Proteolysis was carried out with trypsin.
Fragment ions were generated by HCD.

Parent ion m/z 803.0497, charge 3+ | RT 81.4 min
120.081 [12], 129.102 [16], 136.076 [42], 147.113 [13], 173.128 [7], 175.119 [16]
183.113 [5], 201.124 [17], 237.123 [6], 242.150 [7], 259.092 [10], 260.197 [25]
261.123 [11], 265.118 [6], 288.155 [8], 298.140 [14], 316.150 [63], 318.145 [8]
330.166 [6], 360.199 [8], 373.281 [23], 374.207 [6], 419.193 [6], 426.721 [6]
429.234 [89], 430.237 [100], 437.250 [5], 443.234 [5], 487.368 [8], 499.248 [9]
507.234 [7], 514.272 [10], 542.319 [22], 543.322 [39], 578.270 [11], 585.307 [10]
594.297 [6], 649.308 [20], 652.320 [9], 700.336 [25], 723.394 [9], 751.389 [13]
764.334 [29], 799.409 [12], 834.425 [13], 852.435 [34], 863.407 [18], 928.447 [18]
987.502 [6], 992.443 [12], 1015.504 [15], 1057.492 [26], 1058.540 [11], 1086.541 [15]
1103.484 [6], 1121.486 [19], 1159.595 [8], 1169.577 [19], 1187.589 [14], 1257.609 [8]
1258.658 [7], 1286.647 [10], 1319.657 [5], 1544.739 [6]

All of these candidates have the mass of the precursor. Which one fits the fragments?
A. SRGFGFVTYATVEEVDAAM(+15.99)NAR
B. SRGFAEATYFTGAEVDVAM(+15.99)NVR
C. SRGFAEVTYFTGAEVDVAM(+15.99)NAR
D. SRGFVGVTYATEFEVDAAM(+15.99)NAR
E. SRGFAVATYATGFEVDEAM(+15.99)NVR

Answer: A
Per candidate, the matched b and y ions number 19 for A, 1 for B, 4 for C, 9 for D and 1 for E.

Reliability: almost certain
Peaks accounted for:
120.081: Imm-F
136.076: Imm-Y
175.119: y1
330.166: int(TVE)
360.199: y3
426.721: b8++
443.234: y4-CH4SO
499.248: b9-H2O++
507.234: y4
514.272: y5-CH4SO
578.270: y5
585.307: y6-CH4SO
594.297: b11++
649.308: y6
652.320: b6
700.336: y7-CH4SO
723.394: a7
751.389: b7
764.334: y7
799.409: y8-CH4SO
834.425: b8-H2O
852.435: b8
863.407: y8
928.447: y9-CH4SO
987.502: a9
992.443: y9
1015.504: b9
1057.492: y10-CH4SO
1058.540: a10
1086.541: b10
1103.484: y10-H2O
1121.486: y10
1159.595: a11
1169.577: b11-H2O
1187.589: b11
1257.609: y12-CH4SO
1258.658: a12
1286.647: b12
1544.739: b14